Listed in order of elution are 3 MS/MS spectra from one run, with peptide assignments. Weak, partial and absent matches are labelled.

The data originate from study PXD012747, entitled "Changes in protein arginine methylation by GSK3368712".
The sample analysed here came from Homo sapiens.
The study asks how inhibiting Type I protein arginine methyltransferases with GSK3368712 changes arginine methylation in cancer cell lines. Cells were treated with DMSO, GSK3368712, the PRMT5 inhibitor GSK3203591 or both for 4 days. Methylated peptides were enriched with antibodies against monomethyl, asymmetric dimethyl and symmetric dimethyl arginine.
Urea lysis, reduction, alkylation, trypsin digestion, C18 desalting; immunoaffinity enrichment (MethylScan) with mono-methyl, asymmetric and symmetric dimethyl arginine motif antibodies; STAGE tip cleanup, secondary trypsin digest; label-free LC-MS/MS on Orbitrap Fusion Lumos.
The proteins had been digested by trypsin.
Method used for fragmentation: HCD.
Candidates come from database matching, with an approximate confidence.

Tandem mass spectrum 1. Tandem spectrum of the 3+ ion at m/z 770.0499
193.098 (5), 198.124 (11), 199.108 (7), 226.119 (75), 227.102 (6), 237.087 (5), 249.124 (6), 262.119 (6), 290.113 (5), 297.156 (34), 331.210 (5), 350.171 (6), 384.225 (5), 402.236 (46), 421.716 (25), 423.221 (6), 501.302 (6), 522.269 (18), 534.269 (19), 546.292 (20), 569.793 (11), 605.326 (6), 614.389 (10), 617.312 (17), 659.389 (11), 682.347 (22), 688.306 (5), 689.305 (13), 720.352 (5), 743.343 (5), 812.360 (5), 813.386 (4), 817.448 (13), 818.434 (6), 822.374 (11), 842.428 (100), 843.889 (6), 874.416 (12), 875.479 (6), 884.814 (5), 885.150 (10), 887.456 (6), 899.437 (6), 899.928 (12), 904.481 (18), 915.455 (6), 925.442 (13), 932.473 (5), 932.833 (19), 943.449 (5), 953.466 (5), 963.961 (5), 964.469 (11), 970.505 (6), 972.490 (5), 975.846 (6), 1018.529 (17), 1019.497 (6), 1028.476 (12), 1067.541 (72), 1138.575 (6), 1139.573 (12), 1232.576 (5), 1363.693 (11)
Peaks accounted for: nothing assigned
Sequences that fit: unassigned

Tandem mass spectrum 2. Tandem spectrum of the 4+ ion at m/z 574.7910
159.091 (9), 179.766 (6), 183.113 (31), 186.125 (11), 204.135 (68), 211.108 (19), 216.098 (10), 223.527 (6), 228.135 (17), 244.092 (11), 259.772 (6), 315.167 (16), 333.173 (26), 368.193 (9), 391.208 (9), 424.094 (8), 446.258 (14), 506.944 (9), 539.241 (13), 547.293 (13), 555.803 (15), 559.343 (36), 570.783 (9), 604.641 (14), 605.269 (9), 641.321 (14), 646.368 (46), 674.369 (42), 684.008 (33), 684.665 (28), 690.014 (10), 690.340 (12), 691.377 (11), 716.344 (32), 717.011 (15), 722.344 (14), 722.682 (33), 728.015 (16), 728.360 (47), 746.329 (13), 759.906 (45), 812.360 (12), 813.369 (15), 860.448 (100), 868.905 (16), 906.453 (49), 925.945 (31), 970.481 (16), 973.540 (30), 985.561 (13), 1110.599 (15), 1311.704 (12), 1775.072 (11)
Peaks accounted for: nothing assigned
Sequences that fit: unassigned

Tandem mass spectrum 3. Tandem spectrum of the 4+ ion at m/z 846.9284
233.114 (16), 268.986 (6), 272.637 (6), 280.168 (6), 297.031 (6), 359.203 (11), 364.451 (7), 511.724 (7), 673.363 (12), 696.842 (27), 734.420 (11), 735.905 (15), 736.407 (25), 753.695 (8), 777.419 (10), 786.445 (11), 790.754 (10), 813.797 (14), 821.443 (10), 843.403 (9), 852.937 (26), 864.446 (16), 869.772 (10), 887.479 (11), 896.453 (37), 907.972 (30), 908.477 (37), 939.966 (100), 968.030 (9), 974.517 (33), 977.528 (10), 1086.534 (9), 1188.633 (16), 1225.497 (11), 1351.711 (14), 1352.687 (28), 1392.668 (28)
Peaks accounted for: nothing assigned
Sequences that fit: unknown